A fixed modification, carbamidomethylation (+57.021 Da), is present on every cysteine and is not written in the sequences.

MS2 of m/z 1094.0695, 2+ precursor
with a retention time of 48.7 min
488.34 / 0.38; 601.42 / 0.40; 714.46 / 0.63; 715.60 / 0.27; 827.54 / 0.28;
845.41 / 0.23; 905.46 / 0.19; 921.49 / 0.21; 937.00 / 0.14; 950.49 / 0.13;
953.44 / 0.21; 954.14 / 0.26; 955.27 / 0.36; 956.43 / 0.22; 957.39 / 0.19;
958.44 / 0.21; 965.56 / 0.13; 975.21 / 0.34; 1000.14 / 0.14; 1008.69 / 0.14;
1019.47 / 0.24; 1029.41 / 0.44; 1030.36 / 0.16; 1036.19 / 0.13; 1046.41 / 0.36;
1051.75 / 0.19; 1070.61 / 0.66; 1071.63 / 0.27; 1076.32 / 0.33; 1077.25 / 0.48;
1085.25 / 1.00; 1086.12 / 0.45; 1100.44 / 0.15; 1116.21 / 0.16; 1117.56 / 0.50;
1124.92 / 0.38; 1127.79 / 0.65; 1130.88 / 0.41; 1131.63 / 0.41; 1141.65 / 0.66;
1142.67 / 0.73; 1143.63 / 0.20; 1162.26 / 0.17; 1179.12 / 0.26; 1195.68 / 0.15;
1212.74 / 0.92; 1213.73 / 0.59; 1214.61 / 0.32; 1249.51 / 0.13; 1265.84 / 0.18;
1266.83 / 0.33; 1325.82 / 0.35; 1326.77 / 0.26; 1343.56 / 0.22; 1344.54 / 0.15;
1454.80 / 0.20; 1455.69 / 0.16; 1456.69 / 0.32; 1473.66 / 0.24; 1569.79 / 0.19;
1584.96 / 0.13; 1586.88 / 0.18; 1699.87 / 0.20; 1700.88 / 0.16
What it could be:
1. QQAFEEELAANEILLNNLK 99%
Monoisotopic mass: 2186.1219 Da | Mass error: +1.2 ppm | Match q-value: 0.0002 | Protein: Spectrin alpha, erythrocytic 1 (SPTA1, F6ZK25) | Residues: 614-632 | Taxon: Equus caballus
Fragment annotation:
* 488.34 = y4
* 601.42 = y5
* 714.46 = y6
* 715.60 = y6 isotope
* 827.54 = y7
* 845.41 = b7-17
* 921.49 = y16-18(2+)
* 958.44 = b8-17
* 1046.41 = b9
* 1070.61 = y9
* 1071.63 = y9 isotope
* 1085.25 = parent-18(2+)
* 1100.44 = b10-17
* 1117.56 = b10
* 1141.65 = y10
* 1195.68 = y11-17
* 1212.74 = y11
* 1213.73 = y11 isotope
* 1325.82 = y12
* 1326.77 = y12 isotope
* 1343.56 = b12-17
* 1344.54 = b12-17 isotope
* 1454.80 = y13
* 1456.69 = b13-17
* 1473.66 = b13
* 1569.79 = b14-17
* 1586.88 = b14
* 1699.87 = b15
* 1700.88 = b15 isotope

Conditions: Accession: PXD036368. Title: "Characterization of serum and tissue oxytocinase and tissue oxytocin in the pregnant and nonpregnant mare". The biological source of the sample is Equus caballus. Enzymatic digestion was performed using trypsin. Tandem mass spectra were obtained on Orbitrap Fusion. Fragment tolerance: 0.5 m/z.